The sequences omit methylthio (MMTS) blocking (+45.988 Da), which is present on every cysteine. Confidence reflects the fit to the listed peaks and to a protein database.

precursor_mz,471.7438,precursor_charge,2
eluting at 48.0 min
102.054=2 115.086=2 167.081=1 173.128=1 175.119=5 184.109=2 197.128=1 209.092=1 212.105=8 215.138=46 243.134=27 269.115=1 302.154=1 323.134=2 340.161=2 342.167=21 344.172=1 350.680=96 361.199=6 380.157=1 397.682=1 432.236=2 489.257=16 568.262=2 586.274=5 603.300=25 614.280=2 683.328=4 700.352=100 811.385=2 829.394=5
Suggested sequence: IEPNGAWR
Reliability: confident, 99%
Mods: none; Calculated monoisotopic mass: 941.4719 Da; Explained intensity: 96%; Bond coverage: 7 of 7; Protein match: CVNH domain-containing protein (HPBE_LOCUS6989, A0A3P7X8M9); Residues: 41-48; Neutral mass: 941.473 Da
Annotation:
102.054=2 [Imm-E] 115.086=2 [?] 167.081=1 [?] 173.128=1 [?] 175.119=5 [y1] 184.109=2 [int. PN-CO] 197.128=1 [?] 209.092=1 [?] 212.105=8 [int. PN] 215.138=46 [a2] 243.134=27 [b2] 269.115=1 [?] 302.154=1 [y5++] 323.134=2 [?] 340.161=2 [int. PNGA] 342.167=21 [y6-NH3++] 344.172=1 [y2-NH3] 350.680=96 [y6++] 361.199=6 [y2] 380.157=1 [?] 397.682=1 [?] 432.236=2 [y3] 489.257=16 [y4] 568.262=2 [?] 586.274=5 [y5-NH3] 603.300=25 [y5] 614.280=2 [?] 683.328=4 [y6-NH3] 700.352=100 [y6] 811.385=2 [y7-H2O] 829.394=5 [y7]

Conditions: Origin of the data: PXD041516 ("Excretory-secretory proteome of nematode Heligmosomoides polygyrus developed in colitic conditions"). This one is from Heligmosomoides polygyrus bakeri. Experimental condition: material: excretory-secretory products; time: L4 stage (6 days post infection). Proteins were subjected to digestion with trypsin. Data were collected on LTQ Orbitrap Elite.